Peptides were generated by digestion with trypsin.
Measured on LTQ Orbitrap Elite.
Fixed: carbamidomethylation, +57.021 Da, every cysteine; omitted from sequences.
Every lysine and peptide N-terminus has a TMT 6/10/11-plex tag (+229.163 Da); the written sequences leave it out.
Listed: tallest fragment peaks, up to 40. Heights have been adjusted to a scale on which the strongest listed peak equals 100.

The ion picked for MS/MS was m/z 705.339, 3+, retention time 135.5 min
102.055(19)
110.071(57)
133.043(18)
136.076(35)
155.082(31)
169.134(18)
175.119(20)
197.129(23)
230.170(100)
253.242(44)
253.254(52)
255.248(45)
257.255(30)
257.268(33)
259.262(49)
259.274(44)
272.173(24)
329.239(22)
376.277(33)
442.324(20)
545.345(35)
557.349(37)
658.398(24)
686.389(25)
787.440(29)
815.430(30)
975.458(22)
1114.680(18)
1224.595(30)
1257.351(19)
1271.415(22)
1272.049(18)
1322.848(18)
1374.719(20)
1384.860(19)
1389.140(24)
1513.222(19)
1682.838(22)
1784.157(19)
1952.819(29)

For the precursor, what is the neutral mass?
Computed: 2112.995 Da. Method: (m/z − 1.00728) × 3.

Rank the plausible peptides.
VIDEECLNDGFGYTPR [99%]

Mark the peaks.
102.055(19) [immonium E]
110.071(57) [?]
133.043(18) [immonium C(cam)]
136.076(35) [immonium Y]
155.082(31) [?]
169.134(18) [?]
175.119(20) [y1]
197.129(23) [?]
230.170(100) [intact tag]
253.242(44) [?]
253.254(52) [?]
255.248(45) [?]
257.255(30) [?]
257.268(33) [?]
259.262(49) [?]
259.274(44) [?]
272.173(24) [y2]
329.239(22) [b1]
376.277(33) [?]
442.324(20) [b2]
545.345(35) [?]
557.349(37) [b3]
658.398(24) [a4]
686.389(25) [b4]
787.440(29) [a5]
815.430(30) [b5]
975.458(22) [b6]
1114.680(18) [?]
1224.595(30) [?]
1257.351(19) [?]
1271.415(22) [?]
1272.049(18) [?]
1322.848(18) [?]
1374.719(20) [?]
1384.860(19) [?]
1389.140(24) [?]
1513.222(19) [?]
1682.838(22) [?]
1784.157(19) [?]
1952.819(29) [?]